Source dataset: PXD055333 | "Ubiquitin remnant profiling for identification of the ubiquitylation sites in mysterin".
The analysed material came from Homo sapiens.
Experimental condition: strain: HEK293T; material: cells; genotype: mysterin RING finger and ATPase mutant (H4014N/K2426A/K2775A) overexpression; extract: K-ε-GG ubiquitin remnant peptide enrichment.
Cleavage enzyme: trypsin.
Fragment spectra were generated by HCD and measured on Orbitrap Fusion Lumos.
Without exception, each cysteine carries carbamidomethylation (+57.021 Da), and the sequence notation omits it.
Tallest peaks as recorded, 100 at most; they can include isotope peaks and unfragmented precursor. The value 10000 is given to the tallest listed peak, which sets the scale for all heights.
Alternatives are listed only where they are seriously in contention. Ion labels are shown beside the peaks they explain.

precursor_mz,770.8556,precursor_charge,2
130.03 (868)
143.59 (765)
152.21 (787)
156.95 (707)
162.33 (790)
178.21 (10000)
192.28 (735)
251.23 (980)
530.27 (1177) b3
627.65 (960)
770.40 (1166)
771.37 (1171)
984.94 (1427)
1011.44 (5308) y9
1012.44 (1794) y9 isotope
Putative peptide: WTK[GG]PSSFSDSER (weak, 60%)
Neutral mass: 1539.697 Da